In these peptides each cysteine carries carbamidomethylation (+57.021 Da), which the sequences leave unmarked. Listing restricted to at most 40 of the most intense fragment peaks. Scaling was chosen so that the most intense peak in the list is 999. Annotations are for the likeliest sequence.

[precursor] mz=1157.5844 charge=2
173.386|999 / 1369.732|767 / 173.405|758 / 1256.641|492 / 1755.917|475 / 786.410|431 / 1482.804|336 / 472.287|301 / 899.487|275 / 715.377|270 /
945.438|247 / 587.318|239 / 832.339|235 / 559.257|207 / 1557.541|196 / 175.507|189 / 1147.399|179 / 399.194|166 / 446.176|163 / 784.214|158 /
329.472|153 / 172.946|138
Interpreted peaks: y12 (1369.732), y11 (1256.641), y16 (1755.917), y7 (786.410), y13 (1482.804), y4 (472.287), y8 (899.487), y6 (715.377), b9 (945.438), y5 (587.318), b8 (832.339), b5 (559.257), b4 (446.176)
Call: MADQISDAILDEILAQDPISR - 0.99
Mods: none
Chemical formula: C98H164N26O36S
Theoretical neutral mass: 2313.1522 Da
Share of listed intensity explained: 60%
Bonds covered: 10 of 20
From protein: S-adenosylmethionine synthase (metK, A0A0D8FST6)
Protein positions: 19-39
Species: Ferrimicrobium acidiphilum

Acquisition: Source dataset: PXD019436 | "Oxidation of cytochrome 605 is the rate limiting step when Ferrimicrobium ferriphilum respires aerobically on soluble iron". Sample from Ferrimicrobium acidiphilum DSM 19497. Proteolytic enzyme: trypsin. Fragmentation was carried out by HCD, with Orbitrap Fusion as the instrument.